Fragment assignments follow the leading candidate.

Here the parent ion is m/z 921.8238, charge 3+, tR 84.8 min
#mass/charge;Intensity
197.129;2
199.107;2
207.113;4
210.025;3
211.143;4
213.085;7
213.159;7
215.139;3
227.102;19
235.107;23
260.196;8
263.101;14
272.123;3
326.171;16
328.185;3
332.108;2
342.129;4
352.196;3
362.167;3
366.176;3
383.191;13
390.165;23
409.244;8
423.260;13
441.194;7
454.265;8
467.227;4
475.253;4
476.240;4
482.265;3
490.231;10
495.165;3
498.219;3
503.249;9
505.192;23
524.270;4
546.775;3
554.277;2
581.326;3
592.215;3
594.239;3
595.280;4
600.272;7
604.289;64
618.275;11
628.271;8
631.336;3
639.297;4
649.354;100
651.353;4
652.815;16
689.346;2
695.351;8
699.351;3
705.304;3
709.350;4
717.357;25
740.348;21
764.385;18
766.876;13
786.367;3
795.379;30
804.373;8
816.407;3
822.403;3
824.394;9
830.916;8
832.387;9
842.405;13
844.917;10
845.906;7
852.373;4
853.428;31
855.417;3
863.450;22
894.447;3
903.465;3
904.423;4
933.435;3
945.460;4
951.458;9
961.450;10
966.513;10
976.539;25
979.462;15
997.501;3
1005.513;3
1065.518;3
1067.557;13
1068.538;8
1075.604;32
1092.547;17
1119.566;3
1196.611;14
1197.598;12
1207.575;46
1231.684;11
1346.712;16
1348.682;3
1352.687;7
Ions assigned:
y(5) 649.354
b(10)++ 604.289
b(10) 1207.575
y(9) 1075.604
b(14)++ 795.379
y(8) 976.539
internal-PEY 390.165
a(2) 235.107
internal-DPEY 505.192
y(7) 863.450
internal-PE 227.102
y(6) 764.385
b(9) 1092.547
internal-IDP 326.171
b(11)++ 652.815
y(12) 1346.712
b(8) 979.462
b(2) 263.101
b(13)++ 766.876
b(7) 842.405
y(3) 423.260
internal-PIDG 383.191
y(11) 1231.684
b(8)-H2O 961.450
b(8)++ 490.231
b(15)++ 844.917
b(7)-H2O 824.394
internal-PEYL 503.249
b(5) 628.271
y(2) 260.196
a(5) 600.272
internal-VL 213.159
internal-DPID 441.194
internal-DP 213.085
internal-DHLT 467.227
b(12)++ 709.350
internal-PI 211.143
internal-DPE 342.129
b(10)-H2O++ 595.280
internal-DGV 272.123
b(16)++ 894.447
internal-LT 215.139
b(9)++ 546.775
internal-PIDGVV 581.326
internal-HLT 352.196
internal-IDH 366.176
b(14)-H2O++ 786.367
internal-LVD 328.185
y(5)-H2O 631.336
internal-LT-H2O 197.129
internal-PE-CO 199.107
Peptide: DFIDHLTHIDPIDGVVLVDPEYLK
Match probability: 0.90
Modifications: none
Error: +11.9 ppm
Explained intensity: 70%
Cleavages seen: 17 of 23
Protein: Arrestin C-terminal-like domain-containing protein (DPMN_134151, A0A9D4FWQ1)
Species: Dreissena polymorpha

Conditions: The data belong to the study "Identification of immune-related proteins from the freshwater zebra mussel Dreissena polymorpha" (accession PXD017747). Organism of origin: Dreissena polymorpha. Digest: trypsin. Acquisition was done on Q Exactive HF.